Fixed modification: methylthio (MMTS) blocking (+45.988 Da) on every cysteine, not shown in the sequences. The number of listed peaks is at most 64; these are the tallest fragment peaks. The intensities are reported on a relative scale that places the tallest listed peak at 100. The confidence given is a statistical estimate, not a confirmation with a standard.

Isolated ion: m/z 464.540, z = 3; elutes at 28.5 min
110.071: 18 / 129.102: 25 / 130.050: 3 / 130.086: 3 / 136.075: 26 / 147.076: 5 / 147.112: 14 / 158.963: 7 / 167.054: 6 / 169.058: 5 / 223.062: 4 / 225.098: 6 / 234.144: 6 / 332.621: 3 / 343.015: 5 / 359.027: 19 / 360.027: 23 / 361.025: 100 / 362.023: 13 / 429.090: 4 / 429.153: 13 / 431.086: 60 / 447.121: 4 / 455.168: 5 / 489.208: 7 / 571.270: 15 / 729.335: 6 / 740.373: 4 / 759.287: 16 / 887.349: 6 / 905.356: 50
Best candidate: HSTYSSSASSYSK
Confidence: almost certain
Formula: C58H86N16O24 | Explained intensity: 26% | Species: Saccharomyces cerevisiae | Neutral mass: 1390.598 Da
Fragment matches:
| m/z | ion |
|---|---|
| 110.071 | Imm-H |
| 129.102 | y1-H2O |
| 130.086 | y1-NH3 |
| 136.075 | Imm-Y |
| 147.112 | y1 |
| 225.098 | b2 |
| 234.144 | y2 |
| 489.208 | b4 |
| 571.270 | y5 |
| 729.335 | y7 |

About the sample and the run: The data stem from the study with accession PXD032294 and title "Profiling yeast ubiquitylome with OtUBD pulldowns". Taxon: Saccharomyces cerevisiae. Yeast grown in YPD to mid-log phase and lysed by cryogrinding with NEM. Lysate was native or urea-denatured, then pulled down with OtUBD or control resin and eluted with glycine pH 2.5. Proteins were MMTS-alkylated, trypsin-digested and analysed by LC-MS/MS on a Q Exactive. The sample: material: whole cell lysate, affinity pulldown eluate; medium: YPD; time: mid-exponential phase. Proteins were digested with trypsin. Spectra were acquired on Q Exactive.